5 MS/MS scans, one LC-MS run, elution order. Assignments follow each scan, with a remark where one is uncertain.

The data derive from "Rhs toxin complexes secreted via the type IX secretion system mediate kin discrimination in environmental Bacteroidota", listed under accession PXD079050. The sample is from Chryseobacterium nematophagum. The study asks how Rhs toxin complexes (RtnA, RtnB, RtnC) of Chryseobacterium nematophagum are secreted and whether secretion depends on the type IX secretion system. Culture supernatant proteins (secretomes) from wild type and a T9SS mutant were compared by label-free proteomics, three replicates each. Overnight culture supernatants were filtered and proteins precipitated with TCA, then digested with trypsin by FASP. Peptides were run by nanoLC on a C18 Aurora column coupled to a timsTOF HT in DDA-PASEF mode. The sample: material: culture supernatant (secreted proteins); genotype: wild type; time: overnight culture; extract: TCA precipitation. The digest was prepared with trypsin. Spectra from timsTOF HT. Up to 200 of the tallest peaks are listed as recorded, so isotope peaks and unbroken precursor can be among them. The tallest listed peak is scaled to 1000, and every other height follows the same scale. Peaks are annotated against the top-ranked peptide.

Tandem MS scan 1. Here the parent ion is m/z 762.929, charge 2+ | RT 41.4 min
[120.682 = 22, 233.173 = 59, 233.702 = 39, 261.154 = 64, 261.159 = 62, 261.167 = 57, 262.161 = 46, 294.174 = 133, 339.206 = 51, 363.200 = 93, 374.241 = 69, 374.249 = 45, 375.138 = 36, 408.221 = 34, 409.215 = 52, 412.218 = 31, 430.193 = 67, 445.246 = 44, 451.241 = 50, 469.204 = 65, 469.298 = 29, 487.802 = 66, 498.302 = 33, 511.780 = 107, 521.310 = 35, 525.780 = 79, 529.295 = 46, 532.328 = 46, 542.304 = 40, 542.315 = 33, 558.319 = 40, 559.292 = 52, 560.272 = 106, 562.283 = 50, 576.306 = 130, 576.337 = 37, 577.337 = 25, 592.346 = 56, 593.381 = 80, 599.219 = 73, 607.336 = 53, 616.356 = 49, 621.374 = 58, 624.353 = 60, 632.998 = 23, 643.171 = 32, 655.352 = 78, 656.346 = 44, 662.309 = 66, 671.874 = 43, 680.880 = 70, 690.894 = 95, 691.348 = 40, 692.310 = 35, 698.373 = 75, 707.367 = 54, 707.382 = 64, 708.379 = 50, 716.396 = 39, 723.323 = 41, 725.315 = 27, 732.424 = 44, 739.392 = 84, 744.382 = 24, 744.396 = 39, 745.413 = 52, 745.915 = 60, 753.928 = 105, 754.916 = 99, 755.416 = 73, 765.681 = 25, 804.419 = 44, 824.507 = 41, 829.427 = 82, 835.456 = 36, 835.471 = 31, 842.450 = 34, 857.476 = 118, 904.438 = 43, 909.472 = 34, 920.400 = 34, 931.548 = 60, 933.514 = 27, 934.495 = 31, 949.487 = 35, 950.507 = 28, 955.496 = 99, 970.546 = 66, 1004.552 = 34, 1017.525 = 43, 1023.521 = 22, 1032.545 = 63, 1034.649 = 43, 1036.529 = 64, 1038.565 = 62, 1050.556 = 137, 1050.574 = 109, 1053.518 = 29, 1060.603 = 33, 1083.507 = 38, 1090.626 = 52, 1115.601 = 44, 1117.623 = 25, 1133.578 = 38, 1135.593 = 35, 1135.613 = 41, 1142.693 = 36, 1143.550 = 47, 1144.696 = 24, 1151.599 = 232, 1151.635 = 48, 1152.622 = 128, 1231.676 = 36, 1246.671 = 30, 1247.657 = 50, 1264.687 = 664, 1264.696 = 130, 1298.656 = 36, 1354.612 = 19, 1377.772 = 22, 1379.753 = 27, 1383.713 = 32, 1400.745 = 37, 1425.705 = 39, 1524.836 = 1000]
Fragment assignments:
y3: 408.221
y4: 521.310
y5: 592.346
y6: 707.367
y7: 835.456
y9: 1050.556
y9++: 525.780
y10: 1151.599
y10++: 576.306
y11: 1264.687
y12: 1377.772
b2: 261.159
b3: 374.241
b5: 576.337
b8: 933.514
b9: 1004.552
b10: 1117.623
b11: 1231.676
y9-H2O: 1032.545
y10-H2O: 1133.578
y11-H2O: 1246.671
y11-NH3: 1247.657
b5-H2O: 558.319
b11-H2O++: 607.336
b12-H2O++: 680.880
precursor-H2O++: 753.928
precursor: 1524.836
b5 isotope: 577.337
Match: FLITTNKDALNFK (0.99)
Modified residues: none | Calculated mass: 1523.8348 Da | Intensity explained: 39%

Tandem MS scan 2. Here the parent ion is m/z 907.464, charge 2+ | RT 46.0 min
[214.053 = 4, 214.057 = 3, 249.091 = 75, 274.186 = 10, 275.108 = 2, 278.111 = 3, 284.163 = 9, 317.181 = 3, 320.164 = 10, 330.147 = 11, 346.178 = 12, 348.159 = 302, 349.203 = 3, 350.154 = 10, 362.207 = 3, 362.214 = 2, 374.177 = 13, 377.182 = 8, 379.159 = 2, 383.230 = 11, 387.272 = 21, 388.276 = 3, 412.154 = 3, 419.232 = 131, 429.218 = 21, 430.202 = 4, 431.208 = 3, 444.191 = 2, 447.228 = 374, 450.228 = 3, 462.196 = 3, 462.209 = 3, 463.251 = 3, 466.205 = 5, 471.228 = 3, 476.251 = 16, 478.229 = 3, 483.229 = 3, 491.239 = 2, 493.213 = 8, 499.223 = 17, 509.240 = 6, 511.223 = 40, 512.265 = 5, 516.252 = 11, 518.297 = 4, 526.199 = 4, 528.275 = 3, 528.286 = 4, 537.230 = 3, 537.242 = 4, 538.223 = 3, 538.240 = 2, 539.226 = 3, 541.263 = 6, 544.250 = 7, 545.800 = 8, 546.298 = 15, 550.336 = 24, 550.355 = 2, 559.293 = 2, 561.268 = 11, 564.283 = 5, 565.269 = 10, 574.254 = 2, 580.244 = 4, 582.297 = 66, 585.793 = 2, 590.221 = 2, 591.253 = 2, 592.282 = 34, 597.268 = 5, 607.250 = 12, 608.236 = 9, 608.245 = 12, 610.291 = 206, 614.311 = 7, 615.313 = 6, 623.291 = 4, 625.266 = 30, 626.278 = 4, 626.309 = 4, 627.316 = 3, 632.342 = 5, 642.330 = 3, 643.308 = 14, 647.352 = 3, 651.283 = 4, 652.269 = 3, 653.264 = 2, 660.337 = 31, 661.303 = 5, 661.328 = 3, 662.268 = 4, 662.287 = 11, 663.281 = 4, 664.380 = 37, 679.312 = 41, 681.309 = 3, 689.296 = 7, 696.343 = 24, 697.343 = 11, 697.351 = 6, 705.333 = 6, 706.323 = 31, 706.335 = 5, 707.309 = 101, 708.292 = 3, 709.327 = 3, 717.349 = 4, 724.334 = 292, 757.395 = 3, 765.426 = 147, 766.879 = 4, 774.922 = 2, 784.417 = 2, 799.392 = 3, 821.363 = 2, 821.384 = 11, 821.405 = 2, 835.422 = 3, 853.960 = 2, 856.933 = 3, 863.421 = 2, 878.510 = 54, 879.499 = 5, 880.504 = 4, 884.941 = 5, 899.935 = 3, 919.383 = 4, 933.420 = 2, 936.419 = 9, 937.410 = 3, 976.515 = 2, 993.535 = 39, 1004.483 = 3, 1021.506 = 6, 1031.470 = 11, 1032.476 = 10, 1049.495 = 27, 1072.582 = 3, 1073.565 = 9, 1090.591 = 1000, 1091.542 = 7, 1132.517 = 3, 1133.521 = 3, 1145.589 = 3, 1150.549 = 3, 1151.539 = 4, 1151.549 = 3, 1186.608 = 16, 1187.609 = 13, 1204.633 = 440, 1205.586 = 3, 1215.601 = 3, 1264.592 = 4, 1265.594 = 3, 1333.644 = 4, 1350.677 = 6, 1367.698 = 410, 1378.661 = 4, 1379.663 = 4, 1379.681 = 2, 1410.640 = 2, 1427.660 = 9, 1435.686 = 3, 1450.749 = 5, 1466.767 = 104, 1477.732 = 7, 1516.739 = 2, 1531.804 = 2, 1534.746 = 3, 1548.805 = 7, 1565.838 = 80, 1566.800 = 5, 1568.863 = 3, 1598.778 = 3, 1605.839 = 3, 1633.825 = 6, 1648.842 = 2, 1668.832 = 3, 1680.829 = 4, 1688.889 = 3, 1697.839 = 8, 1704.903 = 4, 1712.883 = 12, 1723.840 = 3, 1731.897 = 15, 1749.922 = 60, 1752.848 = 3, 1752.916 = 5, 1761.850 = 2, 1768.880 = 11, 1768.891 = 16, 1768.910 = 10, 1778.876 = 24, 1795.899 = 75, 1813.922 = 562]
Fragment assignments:
y2: 274.186
y3: 387.272
y4: 550.336
y5: 664.380
y6: 765.426
y7: 878.510
y8: 993.535
y9: 1090.591
y9++: 545.800
y10: 1204.633
y11: 1367.698
y12: 1466.767
y13: 1565.838
y14: 1712.883
y14++: 856.933
b2: 249.091
b3: 348.159
b4: 447.228
b5: 610.291
b6: 724.334
b7: 821.384
b8: 936.419
b9: 1049.495
b10: 1150.549
b11: 1264.592
b12: 1427.660
y5-NH3: 647.352
y8-NH3: 976.515
y9-H2O: 1072.582
y9-NH3: 1073.565
y11-NH3: 1350.677
y13-NH3: 1548.805
b3-CH4SO: 284.163
b3-H2O: 330.147
b4-CH4SO: 383.230
b4-H2O: 429.218
b5-H2O: 592.282
b6-CH4SO: 660.337
b6-H2O: 706.323
b6-NH3: 707.309
b8-NH3: 919.383
a3: 320.164
a4: 419.232
a5: 582.297
a6: 696.343
a9: 1021.506
precursor: 1813.922
int(M(+15.99)VV): 346.178
int(VVY): 362.207
int(VYN): 377.182
int(TNY): 379.159
int(VVYN): 476.251
int(M(+15.99)VVY): 509.240
int(PDITN): 541.263
y3 isotope: 388.276
a6 isotope: 697.343
a6 isotope: 697.351
b10 isotope: 1151.549
b11 isotope: 1265.594
Match: TM(+15.99)VVYNPDITNYIVR (0.99)
Modified residues: oxidation on M2 | Calculated mass: 1812.9080 Da | Intensity explained: 84%

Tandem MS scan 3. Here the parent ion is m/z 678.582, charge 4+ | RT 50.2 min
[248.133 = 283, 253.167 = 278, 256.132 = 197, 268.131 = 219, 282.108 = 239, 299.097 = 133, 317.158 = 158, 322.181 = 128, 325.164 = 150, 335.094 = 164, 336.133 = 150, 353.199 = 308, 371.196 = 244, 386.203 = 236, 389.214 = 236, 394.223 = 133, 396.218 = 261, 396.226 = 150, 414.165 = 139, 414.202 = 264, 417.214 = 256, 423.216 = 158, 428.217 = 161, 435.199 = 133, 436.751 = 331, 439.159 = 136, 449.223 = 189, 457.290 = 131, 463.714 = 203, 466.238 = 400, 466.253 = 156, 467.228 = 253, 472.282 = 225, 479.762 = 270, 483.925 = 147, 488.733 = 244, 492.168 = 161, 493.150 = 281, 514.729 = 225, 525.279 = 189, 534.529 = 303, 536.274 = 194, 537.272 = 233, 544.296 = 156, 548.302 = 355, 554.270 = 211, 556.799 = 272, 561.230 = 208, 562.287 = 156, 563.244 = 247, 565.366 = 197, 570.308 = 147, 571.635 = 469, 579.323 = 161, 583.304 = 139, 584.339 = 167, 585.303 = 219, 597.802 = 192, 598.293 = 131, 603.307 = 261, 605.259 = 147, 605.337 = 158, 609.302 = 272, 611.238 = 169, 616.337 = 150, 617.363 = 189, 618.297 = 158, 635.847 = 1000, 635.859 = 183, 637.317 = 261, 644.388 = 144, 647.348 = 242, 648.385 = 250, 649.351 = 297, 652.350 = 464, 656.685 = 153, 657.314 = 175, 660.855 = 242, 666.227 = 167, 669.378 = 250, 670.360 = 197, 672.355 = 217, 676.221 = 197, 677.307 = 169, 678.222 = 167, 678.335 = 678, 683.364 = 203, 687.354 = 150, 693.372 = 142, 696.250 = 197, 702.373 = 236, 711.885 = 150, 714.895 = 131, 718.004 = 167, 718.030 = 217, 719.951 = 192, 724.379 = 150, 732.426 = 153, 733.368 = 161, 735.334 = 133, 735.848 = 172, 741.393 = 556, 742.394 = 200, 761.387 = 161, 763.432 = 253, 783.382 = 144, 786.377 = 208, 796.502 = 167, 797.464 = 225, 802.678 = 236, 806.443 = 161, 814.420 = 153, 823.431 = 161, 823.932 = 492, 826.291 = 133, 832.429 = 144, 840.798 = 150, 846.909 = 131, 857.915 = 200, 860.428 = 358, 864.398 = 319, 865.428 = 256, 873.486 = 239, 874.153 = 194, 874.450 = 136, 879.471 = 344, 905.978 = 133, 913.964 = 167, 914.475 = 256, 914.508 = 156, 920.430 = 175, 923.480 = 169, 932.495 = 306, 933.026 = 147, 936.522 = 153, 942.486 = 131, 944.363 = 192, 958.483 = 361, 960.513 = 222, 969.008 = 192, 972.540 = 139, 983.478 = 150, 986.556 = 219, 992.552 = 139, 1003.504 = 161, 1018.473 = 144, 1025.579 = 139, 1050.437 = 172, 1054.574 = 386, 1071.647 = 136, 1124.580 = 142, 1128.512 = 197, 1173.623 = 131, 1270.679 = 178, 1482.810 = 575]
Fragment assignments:
y6: 763.432
y10: 1173.623
y11: 1270.679
y11++: 635.847
y13++: 741.393
y15++: 879.471
y19++: 1124.580
y5-H2O: 617.363
y9-H2O: 1054.574
y14-NH3++: 814.420
b6-H2O: 676.221
b9-NH3: 1050.437
Match: FSDNDDFIIYPNPTTAHQDIFIK (0.60)

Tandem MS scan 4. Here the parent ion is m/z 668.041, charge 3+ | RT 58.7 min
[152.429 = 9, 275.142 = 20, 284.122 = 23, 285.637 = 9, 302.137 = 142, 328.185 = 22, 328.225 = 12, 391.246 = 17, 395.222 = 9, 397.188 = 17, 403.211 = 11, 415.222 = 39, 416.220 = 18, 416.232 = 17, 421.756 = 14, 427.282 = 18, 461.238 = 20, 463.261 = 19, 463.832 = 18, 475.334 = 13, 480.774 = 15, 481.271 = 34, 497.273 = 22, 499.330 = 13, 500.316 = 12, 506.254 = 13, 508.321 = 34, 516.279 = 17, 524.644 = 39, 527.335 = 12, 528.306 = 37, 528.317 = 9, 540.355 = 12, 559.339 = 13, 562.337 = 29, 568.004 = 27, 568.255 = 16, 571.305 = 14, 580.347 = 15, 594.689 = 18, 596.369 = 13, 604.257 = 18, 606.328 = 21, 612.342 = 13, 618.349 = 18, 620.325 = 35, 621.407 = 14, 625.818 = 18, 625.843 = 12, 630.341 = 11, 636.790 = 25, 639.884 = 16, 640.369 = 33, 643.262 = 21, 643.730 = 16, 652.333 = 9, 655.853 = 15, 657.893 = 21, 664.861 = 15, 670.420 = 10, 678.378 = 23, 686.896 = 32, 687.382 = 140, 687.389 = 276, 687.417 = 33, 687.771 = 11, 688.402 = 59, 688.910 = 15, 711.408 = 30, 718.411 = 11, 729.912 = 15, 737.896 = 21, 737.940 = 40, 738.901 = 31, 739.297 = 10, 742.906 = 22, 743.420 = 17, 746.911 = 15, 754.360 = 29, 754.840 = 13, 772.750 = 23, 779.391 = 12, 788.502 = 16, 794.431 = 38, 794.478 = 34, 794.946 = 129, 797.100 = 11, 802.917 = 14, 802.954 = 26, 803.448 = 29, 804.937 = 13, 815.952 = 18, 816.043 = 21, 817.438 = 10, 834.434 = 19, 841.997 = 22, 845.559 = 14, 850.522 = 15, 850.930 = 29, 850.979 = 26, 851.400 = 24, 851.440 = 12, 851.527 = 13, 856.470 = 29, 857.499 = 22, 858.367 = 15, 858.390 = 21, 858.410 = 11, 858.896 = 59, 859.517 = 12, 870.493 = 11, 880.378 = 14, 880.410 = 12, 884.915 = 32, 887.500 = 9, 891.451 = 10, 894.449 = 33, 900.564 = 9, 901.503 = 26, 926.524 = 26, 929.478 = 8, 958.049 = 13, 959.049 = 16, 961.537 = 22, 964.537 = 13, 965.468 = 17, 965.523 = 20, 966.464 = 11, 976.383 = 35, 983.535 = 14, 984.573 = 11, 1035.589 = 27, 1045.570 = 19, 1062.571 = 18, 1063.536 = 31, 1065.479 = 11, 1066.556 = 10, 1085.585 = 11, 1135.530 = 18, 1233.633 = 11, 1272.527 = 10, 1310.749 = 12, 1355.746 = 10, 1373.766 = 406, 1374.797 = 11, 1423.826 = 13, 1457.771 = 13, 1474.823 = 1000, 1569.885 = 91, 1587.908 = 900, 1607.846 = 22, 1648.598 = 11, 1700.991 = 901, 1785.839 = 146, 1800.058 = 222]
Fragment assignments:
y4-H2O: 499.330
y4-NH3: 500.316
y6-H2O: 687.417
y6-NH3: 688.402
y8-NH3: 964.537
b6-NH3: 652.333
Match: LAQIDQHSKIYTSTLKR (0.15); alternatively MGLLLAGLPYKIGGETVNR (0.15)

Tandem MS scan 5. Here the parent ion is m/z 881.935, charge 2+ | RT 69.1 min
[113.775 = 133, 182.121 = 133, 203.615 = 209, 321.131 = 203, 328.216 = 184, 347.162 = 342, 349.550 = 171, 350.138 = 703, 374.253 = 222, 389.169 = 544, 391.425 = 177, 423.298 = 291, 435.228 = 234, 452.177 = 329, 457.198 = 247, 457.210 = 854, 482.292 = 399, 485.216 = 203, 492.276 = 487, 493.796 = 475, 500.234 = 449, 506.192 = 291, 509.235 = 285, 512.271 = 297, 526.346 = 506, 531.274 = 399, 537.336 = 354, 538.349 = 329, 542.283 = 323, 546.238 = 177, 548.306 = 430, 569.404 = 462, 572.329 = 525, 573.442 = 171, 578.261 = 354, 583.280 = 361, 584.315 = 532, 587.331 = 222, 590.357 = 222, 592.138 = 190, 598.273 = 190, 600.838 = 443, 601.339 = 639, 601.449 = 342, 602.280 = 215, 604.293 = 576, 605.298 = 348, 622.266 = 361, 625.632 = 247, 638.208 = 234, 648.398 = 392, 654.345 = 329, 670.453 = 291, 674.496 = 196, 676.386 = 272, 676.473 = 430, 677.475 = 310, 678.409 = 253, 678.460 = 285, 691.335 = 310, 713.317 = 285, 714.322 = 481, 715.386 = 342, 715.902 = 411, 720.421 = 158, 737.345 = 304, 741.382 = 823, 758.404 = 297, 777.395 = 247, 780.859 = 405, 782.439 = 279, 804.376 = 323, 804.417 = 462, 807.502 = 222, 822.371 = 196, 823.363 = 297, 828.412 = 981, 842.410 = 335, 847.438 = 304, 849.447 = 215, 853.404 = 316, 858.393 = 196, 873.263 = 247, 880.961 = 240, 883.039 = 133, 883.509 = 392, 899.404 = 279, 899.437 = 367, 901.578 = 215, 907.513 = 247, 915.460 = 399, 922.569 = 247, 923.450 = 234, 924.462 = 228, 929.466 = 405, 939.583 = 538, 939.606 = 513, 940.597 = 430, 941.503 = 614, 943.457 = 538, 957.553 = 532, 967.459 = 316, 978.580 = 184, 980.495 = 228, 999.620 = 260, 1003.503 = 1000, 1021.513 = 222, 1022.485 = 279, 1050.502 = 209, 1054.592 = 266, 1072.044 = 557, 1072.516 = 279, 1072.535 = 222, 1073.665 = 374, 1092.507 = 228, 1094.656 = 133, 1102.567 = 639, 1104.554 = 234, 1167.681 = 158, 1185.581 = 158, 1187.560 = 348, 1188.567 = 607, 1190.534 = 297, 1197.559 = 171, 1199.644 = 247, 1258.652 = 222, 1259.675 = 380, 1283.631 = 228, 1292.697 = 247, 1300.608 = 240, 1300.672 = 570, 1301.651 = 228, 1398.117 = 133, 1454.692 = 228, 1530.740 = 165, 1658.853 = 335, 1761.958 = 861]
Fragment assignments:
y6: 654.345
y7: 741.382
y8: 828.412
y9: 941.503
y10: 1072.516
y11: 1187.560
y12: 1300.672
b3: 350.138
b6: 691.335
b7: 822.371
b9: 1022.485
y12-NH3: 1283.631
b7-H2O: 804.376
b13-H2O: 1454.692
Match: DAYILDMLSSYLSSGK (0.90)
Modified residues: none | Calculated mass: 1761.8495 Da | Intensity explained: 13%